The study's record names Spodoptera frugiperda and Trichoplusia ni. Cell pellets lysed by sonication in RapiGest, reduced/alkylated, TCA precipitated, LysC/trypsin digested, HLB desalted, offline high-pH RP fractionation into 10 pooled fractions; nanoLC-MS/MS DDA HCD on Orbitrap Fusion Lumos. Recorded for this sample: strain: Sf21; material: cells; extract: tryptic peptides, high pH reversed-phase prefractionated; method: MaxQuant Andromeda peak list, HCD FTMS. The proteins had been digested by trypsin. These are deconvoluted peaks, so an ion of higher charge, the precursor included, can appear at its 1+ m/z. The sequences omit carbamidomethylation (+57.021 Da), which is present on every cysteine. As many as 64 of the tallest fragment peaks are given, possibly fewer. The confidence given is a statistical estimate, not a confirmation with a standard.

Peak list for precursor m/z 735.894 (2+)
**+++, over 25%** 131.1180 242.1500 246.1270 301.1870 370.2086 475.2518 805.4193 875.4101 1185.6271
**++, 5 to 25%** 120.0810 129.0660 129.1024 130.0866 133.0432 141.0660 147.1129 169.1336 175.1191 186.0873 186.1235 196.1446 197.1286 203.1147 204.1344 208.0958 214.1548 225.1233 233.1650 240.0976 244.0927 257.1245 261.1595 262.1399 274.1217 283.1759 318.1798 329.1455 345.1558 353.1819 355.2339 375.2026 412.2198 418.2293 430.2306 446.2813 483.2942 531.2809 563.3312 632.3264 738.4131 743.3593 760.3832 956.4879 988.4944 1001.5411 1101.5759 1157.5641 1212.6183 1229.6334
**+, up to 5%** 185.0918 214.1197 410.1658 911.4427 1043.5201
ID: LQQLIDQTTEPGK (near certain, 99%)
PTMs: none; Monoisotopic mass: 1469.7726 Da; Intensity explained: 52%; Backbone bonds with an ion: 11 of 12
Explained peaks: 129.1024 (y1-18); 130.0866 (y1-17); 147.1129 (y1); 186.1235 (y2-18); 204.1344 (y2); 214.1548 (a2); 225.1233 (b2-17); 242.1500 (b2); 244.0927 (DQ internal); 257.1245 (QQ internal); 283.1759 (y3-18); 301.1870 (y3); 353.1819 (b3-17); 355.2339 (QLI internal); 370.2086 (b3); 412.2198 (y4-18); 430.2306 (y4); 483.2942 (b4); 531.2809 (y5); 632.3264 (y6); 743.3593 (y7-17); 760.3832 (y7); 875.4101 (y8); 988.4944 (y9); 1101.5759 (y10); 1212.6183 (y11-17); 1229.6334 (y11)